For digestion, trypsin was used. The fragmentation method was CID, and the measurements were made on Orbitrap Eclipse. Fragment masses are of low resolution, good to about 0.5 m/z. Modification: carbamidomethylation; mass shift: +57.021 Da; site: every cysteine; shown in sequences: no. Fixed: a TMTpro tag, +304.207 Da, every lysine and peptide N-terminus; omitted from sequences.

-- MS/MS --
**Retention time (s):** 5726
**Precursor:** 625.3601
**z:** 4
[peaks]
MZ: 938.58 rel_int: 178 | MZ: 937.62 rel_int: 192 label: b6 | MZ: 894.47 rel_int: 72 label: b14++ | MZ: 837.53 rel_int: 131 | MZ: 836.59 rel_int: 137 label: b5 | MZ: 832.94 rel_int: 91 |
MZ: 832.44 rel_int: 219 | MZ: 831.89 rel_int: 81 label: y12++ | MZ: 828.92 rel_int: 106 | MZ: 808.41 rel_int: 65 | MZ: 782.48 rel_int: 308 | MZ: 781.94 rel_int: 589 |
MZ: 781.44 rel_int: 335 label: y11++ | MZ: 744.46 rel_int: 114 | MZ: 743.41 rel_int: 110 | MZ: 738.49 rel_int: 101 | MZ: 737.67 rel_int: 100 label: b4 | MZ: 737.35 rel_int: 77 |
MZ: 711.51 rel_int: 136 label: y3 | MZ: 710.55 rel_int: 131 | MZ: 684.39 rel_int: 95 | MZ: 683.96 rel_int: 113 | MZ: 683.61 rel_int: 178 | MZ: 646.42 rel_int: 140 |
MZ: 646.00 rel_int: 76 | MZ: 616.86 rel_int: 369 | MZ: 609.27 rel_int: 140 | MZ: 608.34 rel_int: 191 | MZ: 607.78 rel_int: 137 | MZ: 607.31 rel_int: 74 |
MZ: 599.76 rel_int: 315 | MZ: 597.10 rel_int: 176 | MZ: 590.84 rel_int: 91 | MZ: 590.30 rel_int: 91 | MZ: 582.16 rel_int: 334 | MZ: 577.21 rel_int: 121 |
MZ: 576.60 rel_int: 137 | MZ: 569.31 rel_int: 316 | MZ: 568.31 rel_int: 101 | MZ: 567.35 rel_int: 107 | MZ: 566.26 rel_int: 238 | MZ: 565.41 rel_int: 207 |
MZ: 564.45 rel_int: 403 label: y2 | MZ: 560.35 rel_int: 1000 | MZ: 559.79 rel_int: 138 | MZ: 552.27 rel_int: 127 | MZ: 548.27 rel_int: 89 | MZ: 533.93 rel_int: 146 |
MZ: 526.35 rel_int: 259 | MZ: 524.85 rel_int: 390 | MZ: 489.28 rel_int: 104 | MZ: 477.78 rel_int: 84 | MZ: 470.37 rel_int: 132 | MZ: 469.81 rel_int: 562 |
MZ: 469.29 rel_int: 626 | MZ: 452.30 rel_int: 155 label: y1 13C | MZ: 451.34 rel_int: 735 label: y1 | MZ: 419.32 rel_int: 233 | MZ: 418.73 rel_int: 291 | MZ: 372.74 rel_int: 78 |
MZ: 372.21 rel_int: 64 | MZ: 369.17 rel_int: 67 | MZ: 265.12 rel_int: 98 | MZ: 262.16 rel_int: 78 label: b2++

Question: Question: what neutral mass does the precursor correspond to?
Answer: Applying (m/z − 1.00728) × 4 yields 2497.411 Da.

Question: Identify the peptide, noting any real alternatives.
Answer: AFTLVTPDPVAQNEFLK (prob. 0.98)